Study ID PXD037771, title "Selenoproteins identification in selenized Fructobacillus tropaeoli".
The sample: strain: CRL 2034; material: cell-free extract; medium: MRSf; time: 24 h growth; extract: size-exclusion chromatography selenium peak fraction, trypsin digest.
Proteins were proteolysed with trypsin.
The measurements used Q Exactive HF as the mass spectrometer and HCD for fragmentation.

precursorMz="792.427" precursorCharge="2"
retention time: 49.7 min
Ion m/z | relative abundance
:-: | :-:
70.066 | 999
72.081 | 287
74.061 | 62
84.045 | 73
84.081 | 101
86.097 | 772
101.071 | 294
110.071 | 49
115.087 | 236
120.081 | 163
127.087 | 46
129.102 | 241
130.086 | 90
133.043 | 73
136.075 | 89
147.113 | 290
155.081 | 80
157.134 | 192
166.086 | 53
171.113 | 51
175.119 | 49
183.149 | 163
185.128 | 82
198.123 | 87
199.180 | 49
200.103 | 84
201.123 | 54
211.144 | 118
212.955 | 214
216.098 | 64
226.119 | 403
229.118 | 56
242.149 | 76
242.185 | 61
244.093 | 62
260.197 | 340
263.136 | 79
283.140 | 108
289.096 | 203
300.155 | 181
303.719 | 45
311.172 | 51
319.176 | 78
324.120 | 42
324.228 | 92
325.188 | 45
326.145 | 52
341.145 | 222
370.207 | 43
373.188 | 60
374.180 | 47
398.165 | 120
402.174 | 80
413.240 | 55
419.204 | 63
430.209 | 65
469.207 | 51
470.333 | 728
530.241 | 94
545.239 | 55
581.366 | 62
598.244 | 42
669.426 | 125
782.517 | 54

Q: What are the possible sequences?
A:
1. FGPQDQEIAQPILK (0.99)

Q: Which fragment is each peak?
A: y1 147.113 | y2 260.197 | y4 470.333 | y6 669.426 | y7 782.517 | b4 430.209 | b5 545.239 | y1-H2O 129.102 | y1-NH3 130.086 | y2-H2O 242.185 | y5-NH3 581.366 | int(GP-CO) 127.087 | int(GP) 155.081 | int(IA-CO) 157.134 | int(PI-CO) 183.149 | int(IA) 185.128 | int(PQ-CO) 198.123 | int(AQ) 200.103 | int(PI) 211.144 | int(QD-CO) 216.098 | int(PQ) 226.119 | int(QD) 244.093 | int(GPQ) 283.140 | int(PIL) 324.228 | int(PQD) 341.145 | int(GPQD) 398.165 | int(PQDQ) 469.207 | int(PQDQE) 598.244 | Imm-P 70.066 | Imm-E-H2O 84.045 | Imm-K-NH3 84.081 | Imm-L/I 86.097 | Imm-Q 101.071 | Imm-F 120.081

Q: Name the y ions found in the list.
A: y1, y2, y4, y6 and y7.